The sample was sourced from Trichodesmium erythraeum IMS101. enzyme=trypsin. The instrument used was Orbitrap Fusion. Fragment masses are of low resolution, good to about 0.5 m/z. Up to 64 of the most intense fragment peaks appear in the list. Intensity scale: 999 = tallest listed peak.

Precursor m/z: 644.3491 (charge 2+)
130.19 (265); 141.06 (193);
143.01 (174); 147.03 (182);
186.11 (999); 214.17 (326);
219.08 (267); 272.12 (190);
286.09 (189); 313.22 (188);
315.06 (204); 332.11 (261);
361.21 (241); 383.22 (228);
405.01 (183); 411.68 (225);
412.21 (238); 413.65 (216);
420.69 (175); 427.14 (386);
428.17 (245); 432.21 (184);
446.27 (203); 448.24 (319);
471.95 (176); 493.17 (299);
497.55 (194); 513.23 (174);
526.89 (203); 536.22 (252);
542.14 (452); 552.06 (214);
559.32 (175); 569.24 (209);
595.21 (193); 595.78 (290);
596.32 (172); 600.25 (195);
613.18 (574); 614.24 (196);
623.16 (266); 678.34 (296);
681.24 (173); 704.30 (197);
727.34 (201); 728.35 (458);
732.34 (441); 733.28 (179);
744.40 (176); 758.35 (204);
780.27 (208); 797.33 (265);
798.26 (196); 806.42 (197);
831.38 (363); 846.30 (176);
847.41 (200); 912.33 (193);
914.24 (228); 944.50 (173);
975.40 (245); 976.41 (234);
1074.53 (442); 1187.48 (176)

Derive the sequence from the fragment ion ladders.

With a charge of 2+, the precursor at m/z 644.3491 amounts to 1286.684 Da as a neutral molecule.

y ladder, read from the C-terminal end, beginning with water plus a proton (19.018):
y1 147.03: +128.01 = K/Q
y3 361.21: +214.18 = a gap that could be D + V, or L/I + T
y4 448.24: +87.03 = S
y? 732.34: +284.10 = a gap that could be F + H, or H + M(+15.99), or K/Q + R
y? 975.40: +243.06 = a gap that could be D + K/Q, or E + N, or G + W, or R + S
y? 1074.53: +99.13 = V
Subtracting the last y ion from MH+: 213.16 = a gap that could be G + R, or N + V

b ions: N-terminus first, starting mass one proton (1.007):
b2 214.17: +213.16 = a gap that could be G + R, or N + V
b3 313.22: +99.05 = V
b4 427.14: +113.92 = N
b? 613.18: +186.04 = a gap that could be W, or A + D, or E + G, or S + V
b? 727.34: +114.16 = N

Given the precursor mass, the b ion at 427.14 and the y ion at 732.34 break bonds that are 129.22 apart: E
Given the precursor mass, the b ion at 613.18 and the y ion at 732.34 break bonds that are 56.82 apart: G
Given the precursor mass, the b ion at 727.34 and the y ion at 448.24 break bonds that are 113.12 apart: L/I

Partial sequence: <213.16>VNEGNLS<214.18>(K/Q). Mass does not tell L from I, so L stands for either.

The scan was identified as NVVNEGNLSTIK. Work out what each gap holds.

The gap of 213.16 is NV, calculated 213.111.
The gap of 214.18 is TI, calculated 214.132.
The whole peptide comes to 1286.683 Da, against 1286.684 measured.

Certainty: 0.99
Fragment matches:
147.03 y1+
186.11 a2+
214.17 b2+
313.22 b3+
361.21 y3+
427.14 b4+
448.24 y4+
595.21 b6-H2O+
613.18 b6+
614.24 b6+ M+1
727.34 b7+
732.34 y7+
733.28 y7+ M+1
975.40 y9+
1074.53 y10+